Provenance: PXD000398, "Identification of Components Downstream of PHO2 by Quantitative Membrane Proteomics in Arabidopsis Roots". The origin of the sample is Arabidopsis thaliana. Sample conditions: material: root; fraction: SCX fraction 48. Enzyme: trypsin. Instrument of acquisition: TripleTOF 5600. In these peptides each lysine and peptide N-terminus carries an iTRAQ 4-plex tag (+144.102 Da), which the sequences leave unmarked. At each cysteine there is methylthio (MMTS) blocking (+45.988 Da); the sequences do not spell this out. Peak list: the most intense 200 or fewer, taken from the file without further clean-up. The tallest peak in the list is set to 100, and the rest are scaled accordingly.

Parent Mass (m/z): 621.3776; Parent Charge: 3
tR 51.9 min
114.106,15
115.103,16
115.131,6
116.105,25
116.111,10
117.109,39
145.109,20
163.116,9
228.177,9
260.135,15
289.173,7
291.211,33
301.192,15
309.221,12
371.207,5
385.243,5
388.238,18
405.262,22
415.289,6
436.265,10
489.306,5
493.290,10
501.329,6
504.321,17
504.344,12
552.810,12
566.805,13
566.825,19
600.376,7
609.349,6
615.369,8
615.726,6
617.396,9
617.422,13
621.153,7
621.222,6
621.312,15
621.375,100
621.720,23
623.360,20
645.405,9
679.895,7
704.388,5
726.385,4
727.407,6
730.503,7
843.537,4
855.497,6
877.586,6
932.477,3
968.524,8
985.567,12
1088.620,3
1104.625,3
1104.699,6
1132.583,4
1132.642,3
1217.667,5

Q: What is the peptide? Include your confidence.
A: DLKPENFLLVNK 0.99

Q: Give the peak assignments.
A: tag reporter at 114.106, tag reporter at 115.103, tag reporter at 116.105, tag reporter at 116.111, tag reporter at 117.109, tag ion at 145.109, b1 at 260.135, y1 at 291.211, y2-NH3 at 388.238, y2 at 405.262, b5++ at 436.265, b6++ at 493.290, y3 at 504.321, b7++ at 566.825, y4-NH3 at 600.376, y9++ at 609.349, prec-H2O+++ at 615.369, y4 at 617.422, b8++ at 623.360, b3 at 645.405, b9++ at 679.895, y5 at 730.503, y6 at 877.586, b6-NH3 at 968.524, b6 at 985.567, b7 at 1132.642

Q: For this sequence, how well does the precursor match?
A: Theoretical m/z 621.3752; mass error +3.8 ppm.

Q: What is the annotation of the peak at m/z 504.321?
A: m/z 504.321 is assigned as y3, that is, the last 3 residues (VNK), charge 1+.